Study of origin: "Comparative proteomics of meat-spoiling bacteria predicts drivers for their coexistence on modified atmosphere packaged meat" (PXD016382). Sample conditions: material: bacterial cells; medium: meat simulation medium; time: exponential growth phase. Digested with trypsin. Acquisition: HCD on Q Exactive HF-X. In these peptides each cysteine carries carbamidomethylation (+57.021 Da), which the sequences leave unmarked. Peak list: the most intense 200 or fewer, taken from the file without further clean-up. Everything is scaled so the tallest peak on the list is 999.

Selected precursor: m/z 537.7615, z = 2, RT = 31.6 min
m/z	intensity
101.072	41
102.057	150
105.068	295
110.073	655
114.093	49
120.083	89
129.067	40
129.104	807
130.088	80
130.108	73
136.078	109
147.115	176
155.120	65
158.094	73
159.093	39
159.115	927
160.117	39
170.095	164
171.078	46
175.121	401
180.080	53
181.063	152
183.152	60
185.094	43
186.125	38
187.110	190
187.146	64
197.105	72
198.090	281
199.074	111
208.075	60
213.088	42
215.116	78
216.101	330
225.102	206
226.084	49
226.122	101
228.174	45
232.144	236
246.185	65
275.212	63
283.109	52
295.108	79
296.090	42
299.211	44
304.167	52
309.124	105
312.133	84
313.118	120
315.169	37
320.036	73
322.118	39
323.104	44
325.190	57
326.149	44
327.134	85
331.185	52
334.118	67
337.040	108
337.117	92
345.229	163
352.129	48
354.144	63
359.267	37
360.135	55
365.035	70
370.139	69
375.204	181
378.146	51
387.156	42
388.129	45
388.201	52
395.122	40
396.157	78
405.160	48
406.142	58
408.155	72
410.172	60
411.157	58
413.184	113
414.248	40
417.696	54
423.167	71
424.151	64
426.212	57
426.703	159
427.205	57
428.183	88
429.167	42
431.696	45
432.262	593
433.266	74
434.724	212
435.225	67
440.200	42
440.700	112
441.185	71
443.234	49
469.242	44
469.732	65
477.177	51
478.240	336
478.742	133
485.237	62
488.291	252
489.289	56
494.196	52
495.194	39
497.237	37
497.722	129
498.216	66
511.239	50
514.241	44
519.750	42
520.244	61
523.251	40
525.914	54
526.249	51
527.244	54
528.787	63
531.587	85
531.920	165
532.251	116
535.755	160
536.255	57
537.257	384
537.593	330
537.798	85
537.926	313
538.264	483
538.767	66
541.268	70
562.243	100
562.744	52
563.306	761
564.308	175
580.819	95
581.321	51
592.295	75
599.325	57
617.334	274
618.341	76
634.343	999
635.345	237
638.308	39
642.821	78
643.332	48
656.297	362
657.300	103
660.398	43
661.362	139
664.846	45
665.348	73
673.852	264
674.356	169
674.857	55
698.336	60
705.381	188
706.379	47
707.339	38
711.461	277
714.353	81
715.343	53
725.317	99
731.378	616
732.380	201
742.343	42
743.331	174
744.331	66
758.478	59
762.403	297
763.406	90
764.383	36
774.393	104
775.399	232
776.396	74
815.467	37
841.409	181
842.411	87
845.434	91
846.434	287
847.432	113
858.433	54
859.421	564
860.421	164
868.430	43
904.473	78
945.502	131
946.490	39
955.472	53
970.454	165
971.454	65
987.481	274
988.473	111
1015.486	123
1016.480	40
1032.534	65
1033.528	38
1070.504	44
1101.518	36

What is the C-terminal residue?
Arginine (R).

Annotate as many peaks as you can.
[(175.121, "y1"), (232.144, "y2"), (345.229, "y3"), (432.262, "y4"), (563.306, "y5"), (634.343, "y6"), (705.381, "y7"), (762.403, "y8"), (859.421, "y9"), (987.481, "y10"), (216.101, "b2"), (313.118, "b3"), (370.139, "b4"), (158.094, "y1-NH3"), (215.116, "y2-NH3"), (414.248, "y4-H2O"), (841.409, "y9-H2O"), (970.454, "y10-NH3"), (485.237, "y10-H2O++"), (198.090, "b2-H2O"), (199.074, "b2-NH3"), (295.108, "b3-H2O"), (296.090, "b3-NH3"), (352.129, "b4-H2O"), (423.167, "b5-H2O"), (424.151, "b5-NH3"), (226.084, "int N[Ammonia-loss]GA"), (283.109, "int QN[Ammonia-loss]G"), (354.144, "int QN[Ammonia-loss]GA"), (101.072, "immonium Q"), (433.266, "y4 isotope"), (564.308, "y5 isotope"), (635.345, "y6 isotope"), (706.379, "y7 isotope"), (763.406, "y8 isotope"), (842.411, "y9-H2O isotope"), (860.421, "y9 isotope"), (971.454, "y10-NH3 isotope")]

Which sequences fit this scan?
SQN[Ammonia-loss]GAAMSIGR
Confidence in the match: 0.90
Also possible: none in contention

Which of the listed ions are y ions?
y1, y2, y3, y4, y5, y6, y7, y8, y9 and y10.